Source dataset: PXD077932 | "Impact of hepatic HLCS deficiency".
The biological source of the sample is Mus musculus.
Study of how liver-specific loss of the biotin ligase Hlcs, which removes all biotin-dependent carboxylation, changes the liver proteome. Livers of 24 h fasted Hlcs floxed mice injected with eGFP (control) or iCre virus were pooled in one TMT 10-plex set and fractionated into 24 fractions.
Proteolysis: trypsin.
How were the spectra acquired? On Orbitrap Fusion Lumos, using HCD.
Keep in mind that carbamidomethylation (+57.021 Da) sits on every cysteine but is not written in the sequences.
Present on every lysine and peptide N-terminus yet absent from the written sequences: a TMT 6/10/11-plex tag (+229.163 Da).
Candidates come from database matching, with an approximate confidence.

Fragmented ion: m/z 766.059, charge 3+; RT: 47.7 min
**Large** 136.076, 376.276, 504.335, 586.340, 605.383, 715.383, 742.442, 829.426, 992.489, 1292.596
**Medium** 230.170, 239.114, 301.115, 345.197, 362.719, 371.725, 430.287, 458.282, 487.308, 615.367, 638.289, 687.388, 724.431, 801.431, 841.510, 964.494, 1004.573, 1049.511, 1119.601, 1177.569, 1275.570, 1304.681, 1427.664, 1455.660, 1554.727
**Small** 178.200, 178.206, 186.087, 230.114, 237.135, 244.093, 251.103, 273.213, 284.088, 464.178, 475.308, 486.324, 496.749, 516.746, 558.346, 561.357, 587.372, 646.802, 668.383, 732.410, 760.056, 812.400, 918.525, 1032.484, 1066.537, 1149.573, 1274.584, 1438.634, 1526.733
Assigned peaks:
136.076	immonium Y
186.087	int(GQ)
230.114	int(TQ)
230.170	cleaved tag
237.135	int(VH)
239.114	int(HT)
244.093	int(EN)
301.115	int(GQD)
345.197	b1
362.719	y4-H2O(2+)
371.725	y4(2+)
376.276	y1
430.287	a2
458.282	b2
464.178	int(ENYG)
486.324	y2-H2O
487.308	y2-NH3
504.335	y2
558.346	a3
586.340	b3
587.372	y3-H2O
605.383	y3
687.388	a4
715.383	b4
724.431	y4-H2O
742.442	y4
760.056	precursor-H2O(3+)
801.431	a5
812.400	b5-NH3
829.426	b5
841.510	y5
964.494	a6
992.489	b6
1004.573	y6
1032.484	b7-NH3
1049.511	b7
1119.601	y7
1149.573	a8
1177.569	b8
1274.584	b9-H2O
1275.570	b9-NH3
1292.596	b9
1304.681	y9
1427.664	a10
1438.634	b10-NH3
1455.660	b10
1526.733	a11
1554.727	b11
Assignment: DIQENYGQDYVHTQK (near certain)
Formula: C95[13C]8H156N24[15N]2O33
Bond coverage: 14 of 14
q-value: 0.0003
Order taken from the database: none